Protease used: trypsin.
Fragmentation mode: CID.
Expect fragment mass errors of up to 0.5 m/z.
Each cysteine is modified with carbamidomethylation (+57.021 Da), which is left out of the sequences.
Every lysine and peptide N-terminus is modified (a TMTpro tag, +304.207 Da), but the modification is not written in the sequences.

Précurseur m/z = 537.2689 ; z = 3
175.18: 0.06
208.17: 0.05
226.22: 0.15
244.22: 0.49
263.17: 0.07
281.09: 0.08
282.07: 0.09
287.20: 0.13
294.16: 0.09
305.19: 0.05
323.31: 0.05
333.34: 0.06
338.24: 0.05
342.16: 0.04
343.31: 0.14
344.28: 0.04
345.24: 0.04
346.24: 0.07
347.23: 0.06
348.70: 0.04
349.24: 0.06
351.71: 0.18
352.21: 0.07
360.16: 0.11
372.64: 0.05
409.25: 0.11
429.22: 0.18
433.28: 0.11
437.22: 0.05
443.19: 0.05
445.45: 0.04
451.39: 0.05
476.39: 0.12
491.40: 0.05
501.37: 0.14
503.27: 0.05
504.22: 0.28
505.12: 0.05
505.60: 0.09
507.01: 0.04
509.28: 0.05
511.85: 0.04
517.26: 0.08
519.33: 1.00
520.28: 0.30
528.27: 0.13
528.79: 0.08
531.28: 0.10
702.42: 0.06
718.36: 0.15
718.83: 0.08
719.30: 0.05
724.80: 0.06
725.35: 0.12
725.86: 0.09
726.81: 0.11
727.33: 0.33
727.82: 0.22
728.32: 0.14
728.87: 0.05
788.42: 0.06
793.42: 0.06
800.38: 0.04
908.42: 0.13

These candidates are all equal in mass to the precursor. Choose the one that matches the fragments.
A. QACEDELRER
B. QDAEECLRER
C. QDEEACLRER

Candidate A.

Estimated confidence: 99%
Interpreted peaks: 175.18 (y1+), 287.20 (y4++ or y2-NH3+), 351.71 (y5++), 409.25 (y6++), 433.28 (b1+), 476.39 (a2+), 504.22 (b2+), 505.12 (b2+ iso1), 519.33 (b6++), 531.28 (parent-H2O+++), 702.42 (y5+), 718.36 (b9++), 793.42 (b4+), 908.42 (b5+)